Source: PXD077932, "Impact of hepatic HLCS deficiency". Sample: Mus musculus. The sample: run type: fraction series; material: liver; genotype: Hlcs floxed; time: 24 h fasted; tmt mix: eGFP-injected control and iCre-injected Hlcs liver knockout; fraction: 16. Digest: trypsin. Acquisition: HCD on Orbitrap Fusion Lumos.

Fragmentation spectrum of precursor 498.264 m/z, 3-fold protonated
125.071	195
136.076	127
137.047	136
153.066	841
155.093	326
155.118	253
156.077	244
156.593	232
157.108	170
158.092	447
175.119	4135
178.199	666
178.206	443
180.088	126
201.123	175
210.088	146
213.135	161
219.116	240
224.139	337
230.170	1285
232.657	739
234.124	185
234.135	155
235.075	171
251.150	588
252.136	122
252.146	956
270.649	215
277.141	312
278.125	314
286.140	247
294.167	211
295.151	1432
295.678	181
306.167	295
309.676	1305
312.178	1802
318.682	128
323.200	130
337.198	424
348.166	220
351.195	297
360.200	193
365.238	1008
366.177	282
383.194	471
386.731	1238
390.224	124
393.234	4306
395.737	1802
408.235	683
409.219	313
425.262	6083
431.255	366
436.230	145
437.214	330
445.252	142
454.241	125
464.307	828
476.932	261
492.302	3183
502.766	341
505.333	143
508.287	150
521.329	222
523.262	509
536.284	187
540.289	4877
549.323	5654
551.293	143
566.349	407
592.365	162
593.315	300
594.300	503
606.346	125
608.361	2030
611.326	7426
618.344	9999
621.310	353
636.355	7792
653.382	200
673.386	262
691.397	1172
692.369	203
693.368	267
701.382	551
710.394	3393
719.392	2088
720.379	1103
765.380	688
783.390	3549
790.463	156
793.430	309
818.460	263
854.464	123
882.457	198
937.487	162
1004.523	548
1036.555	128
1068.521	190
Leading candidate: [TMT6plex]-YVGSM[Oxidation]VADIHR
Certainty: high
Runners-up: none
Modified residues: a TMT 6/10/11-plex tag on the N-terminus and oxidation on M5
Intensity explained: 80%
Cleavages seen: 10 of 10
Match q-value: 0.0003
From protein: Fructose-1,6-bisphosphatase 1 (Fbp1, Q9QXD6)
Protein's organism: Mus musculus
Precursor neutral mass: 1491.770 Da
Order not fixed by the main ion series: none
Matched peaks: 175.119 y1+ | 312.178 y2+ | 156.593 y2++ | 425.262 y3+ | 213.135 y3++ | 540.289 y4+ | 270.649 y4++ | 611.326 y5+ | 306.167 y5++ | 710.394 y6+ | 393.234 b1+ | 492.302 b2+ | 549.323 b3+ | 636.355 b4+ | 783.390 b5+ | 882.457 b6+ | 1068.521 b8+ | 157.108 y1-H2O+ | 158.092 y1-NH3+ | 294.167 y2-H2O+ | 295.151 y2-NH3+ | 408.235 y3-NH3+ | 523.262 y4-NH3+ | 593.315 y5-H2O+ | 594.300 y5-NH3+ | 693.368 y6-NH3+ | 793.430 y7-CH4SO+ | 937.487 y9-CH4SO+ | 1036.555 y10-CH4SO+ | 618.344 b4-H2O+ | 719.392 b5-CH4SO+ | 765.380 b5-H2O+ | 818.460 b6-CH4SO+ | 1004.523 b8-CH4SO+ | 365.238 a1+ | 464.307 a2+ | 521.329 a3+ | 608.361 a4+ | 854.464 a6+ | 476.932 precursor-CH4SO+++ | 235.075 SM[Oxidation] internal | 251.150 IH internal | 286.140 VAD internal | 366.177 DIH internal | 437.214 ADIH internal | 136.076 imm Y | 230.170 whole tag